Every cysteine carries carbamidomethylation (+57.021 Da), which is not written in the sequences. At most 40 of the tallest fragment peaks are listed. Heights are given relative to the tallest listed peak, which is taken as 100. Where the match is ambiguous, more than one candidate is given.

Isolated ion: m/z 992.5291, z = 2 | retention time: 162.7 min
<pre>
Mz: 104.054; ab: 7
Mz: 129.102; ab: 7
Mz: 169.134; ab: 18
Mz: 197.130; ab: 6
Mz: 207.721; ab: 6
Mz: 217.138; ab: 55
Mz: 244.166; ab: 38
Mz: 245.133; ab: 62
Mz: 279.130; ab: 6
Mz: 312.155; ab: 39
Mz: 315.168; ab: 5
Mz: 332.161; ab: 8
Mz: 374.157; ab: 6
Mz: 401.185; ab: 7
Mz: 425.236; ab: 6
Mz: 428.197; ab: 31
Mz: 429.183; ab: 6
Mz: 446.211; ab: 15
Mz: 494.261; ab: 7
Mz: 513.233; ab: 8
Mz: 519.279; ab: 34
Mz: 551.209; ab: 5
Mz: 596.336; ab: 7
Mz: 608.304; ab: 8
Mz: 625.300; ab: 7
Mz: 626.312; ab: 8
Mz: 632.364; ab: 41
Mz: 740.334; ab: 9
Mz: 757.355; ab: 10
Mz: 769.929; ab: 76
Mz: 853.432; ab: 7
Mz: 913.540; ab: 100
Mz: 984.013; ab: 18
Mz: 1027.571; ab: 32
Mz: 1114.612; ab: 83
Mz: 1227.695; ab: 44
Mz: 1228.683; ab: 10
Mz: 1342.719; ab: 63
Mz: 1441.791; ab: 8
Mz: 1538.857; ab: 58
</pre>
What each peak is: 104.054 [immonium M]; 129.102 [y1-H2O]; 169.134 [int PV-CO]; 197.130 [int PV]; 217.138 [a2]; 244.166 [y2]; 245.133 [b2]; 312.155 [int PVD]; 315.168 [int LSN]; 332.161 [b3]; 428.197 [b4-H2O]; 429.183 [b4-NH3]; 446.211 [b4]; 519.279 [y5]; 625.300 [b6-NH3]; 626.312 [int PVDLSN]; 632.364 [y6]; 740.334 [b7-NH3]; 757.355 [b7]; 769.929 [y15(2+)]; 913.540 [y9]; 984.013 [precursor-NH3(2+)]; 1027.571 [y10]; 1114.612 [y11]; 1227.695 [y12]; 1342.719 [y13]; 1441.791 [y14]; 1538.857 [y15]
Likeliest peptide: MLSNPVDLSNPAIISSTPK
How sure: 99%
Modifications: none; Precursor error: +4.5 ppm; Explained intensity: 91%; Protein: Ral GTPase-activating protein subunit beta (RALGAPB, Q86X10); Measured neutral mass: 1983.044 Da

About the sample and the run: The sample under study is from Homo sapiens. The sample: material: colorectal tissue, microdissected cells (FFPE); clinical group: cancer. The method of fragmentation was HCD.